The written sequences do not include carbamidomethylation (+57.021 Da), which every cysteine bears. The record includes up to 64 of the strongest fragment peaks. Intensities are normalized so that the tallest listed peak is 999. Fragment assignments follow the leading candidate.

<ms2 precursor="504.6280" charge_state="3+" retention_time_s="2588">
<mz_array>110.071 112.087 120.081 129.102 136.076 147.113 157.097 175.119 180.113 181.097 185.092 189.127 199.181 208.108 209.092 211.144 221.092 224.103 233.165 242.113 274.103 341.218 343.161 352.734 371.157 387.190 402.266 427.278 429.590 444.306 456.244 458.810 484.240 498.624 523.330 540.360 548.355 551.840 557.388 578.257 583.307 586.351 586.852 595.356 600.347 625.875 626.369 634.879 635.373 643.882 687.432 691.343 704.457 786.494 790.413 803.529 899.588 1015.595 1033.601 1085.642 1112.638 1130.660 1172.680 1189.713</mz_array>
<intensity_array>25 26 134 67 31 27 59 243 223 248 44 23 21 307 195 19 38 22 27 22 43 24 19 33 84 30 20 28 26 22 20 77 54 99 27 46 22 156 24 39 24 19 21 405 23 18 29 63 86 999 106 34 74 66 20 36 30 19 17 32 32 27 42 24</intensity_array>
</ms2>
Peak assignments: 112.09 is immonium R-NH3 | 120.08 is immonium F | 157.10 is internal PS-CO | 175.12 is y1 | 185.09 is internal PS | 208.11 is b2-H2O | 209.09 is b2-NH3 | 224.10 is internal PSG-H2O | 242.11 is internal PSG | 274.10 is internal SGE | 352.73 is y5 2+ | 371.16 is internal PSGE | 387.19 is internal SGEL | 402.27 is y6 2+ | 427.28 is y3-NH3 | 429.59 is y11 3+ | 444.31 is y3 | 458.81 is y7 2+ | 484.24 is internal PSGEL | 498.62 is prec-H2O 3+ | 523.33 is y8 2+ | 540.36 is y4-NH3 | 551.84 is y9 2+ | 557.39 is y4 | 578.26 is b6-H2O | 583.31 is internal PSGELV | 586.35 is y10-H2O 2+ | 586.85 is y10-H2O 2+ isotope | 595.36 is y10 2+ | 634.88 is y11-H2O 2+ | 635.37 is y11-NH3 2+ | 643.88 is y11 2+ | 687.43 is y5-NH3 | 691.34 is b7-H2O | 704.46 is y5 | 786.49 is y6-NH3 | 790.41 is b8-H2O | 803.53 is y6 | 899.59 is y7-NH3 | 1085.64 is y9-NH3 | 1172.68 is y10-NH3 | 1189.71 is y10
Proposed peptides:
1) QPPSGELVFLIRR | 99%
PTMs: none | Molecular formula: C69H114N20O18 | Calculated mass: 1510.8620 Da | Precursor error: +0.1 ppm | Share of listed intensity explained: 80% | Bond coverage: 10 of 12

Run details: Experimental condition: run type: standard. Peptide fragmentation: HCD. Sample: chemically synthesised peptides.